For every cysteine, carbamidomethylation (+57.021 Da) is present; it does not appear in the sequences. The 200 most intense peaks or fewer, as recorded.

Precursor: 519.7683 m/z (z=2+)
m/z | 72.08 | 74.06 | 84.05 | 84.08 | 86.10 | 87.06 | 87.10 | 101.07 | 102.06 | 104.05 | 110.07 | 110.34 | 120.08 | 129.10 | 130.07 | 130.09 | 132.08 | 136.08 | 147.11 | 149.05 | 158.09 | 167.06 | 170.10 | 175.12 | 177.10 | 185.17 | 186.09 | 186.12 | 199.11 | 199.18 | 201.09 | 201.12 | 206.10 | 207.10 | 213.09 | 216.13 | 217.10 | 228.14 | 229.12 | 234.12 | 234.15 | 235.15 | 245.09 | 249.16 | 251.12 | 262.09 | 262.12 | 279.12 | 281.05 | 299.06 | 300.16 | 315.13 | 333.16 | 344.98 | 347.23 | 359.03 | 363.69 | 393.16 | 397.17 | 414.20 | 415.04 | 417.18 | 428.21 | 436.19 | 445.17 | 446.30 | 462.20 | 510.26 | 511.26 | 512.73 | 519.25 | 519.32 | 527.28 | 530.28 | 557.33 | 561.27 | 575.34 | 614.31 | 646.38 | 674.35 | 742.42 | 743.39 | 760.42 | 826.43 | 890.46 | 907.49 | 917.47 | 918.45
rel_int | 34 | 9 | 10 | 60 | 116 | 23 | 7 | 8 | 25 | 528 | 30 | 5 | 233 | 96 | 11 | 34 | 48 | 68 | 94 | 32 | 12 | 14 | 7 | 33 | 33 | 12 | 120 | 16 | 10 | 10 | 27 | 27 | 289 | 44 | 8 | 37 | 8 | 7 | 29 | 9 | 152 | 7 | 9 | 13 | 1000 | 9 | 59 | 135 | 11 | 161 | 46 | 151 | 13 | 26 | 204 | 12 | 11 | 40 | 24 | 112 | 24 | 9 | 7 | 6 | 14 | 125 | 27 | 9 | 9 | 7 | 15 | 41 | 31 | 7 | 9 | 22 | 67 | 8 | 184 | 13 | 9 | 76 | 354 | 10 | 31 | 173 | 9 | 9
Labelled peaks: a(2)+ (251.12), immonium M (104.05), y(7)+ (760.42), immonium F (120.08), y(3)+ (347.23), y(6)+ (646.38), y(8)+ (907.49), y(2)+ (234.15), internal-NAE (315.13), b(2)+ (279.12), y(4)+ (446.30), internal-NA (186.09), immonium L/I (86.10), internal-NAEV (414.20), y(1)-H2O+ (129.10), y(1)+ (147.11), y(7)-NH3+ (743.39), y(5)+ (575.34), immonium K-NH3 (84.08), internal-FN (262.12), internal-AEV (300.16), b(3)+ (393.16), y(2)-H2O+ (216.13), immonium V (72.08), y(1)-NH3+ (130.09), y(8)-NH3+ (890.46), internal-EV (229.12), internal-FNAE (462.20), internal-LS (201.12), internal-AE (201.09), immonium E (102.06), immonium N (87.06), internal-FNA (333.16), internal-NA-CO (158.09), immonium E-H2O (84.05), internal-FN-CO (234.12), precursor-NH3++ (511.26), y(5)-H2O+ (557.33), immonium L/I isotope (87.10), y(2)+ isotope (235.15)
Rank 1: MFNAEVLSK (99%)
From protein: Serine/threonine-protein phosphatase 2A activator (SMACR_03446, A0A8S8ZVF7)

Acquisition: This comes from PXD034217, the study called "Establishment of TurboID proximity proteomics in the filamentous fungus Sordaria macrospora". The sample derives from Sordaria macrospora. The sample: material: mycelium; medium: Sordaria Westergaard's medium with 50 nM biotin and 40 mg/L arginine; time: 4 days growth; treatment: biotin boost 10 µM, 30 min; extract: biotin affinity purification (Strep-Tactin). Digestion of the proteins employed trypsin. Mass spectrometer: Q Exactive HF. These are deconvoluted peaks, so an ion of higher charge, the precursor included, can appear at its 1+ m/z.